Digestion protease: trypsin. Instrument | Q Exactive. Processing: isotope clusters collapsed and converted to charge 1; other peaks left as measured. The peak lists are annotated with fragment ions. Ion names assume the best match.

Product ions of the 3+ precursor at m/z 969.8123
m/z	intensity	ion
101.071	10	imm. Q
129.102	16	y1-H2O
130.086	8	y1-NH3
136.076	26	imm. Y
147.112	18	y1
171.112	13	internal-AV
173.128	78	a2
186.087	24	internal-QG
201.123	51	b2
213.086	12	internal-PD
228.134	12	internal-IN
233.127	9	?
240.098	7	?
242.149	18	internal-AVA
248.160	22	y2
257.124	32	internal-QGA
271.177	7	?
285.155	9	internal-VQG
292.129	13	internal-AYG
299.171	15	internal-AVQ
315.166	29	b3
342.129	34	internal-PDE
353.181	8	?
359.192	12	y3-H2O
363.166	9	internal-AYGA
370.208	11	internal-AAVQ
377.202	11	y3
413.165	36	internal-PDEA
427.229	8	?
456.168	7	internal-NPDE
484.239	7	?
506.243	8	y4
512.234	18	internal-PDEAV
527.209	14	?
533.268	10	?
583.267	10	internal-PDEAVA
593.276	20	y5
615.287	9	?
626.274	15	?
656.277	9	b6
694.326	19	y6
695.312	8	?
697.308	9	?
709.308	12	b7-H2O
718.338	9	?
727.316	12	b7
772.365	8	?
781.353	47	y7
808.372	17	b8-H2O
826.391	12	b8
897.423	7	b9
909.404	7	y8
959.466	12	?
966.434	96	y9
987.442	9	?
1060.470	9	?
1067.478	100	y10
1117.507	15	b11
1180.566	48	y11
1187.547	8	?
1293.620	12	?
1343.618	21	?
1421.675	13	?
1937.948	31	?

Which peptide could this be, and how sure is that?
SINPDEAVAYGAAVQGAILTGQSTSEETK, 99%

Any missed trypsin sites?
Zero.

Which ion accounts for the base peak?
m/z 1067.478 is labelled y10, which refers to the last 10 residues (TGQSTSEETK), charge 1+.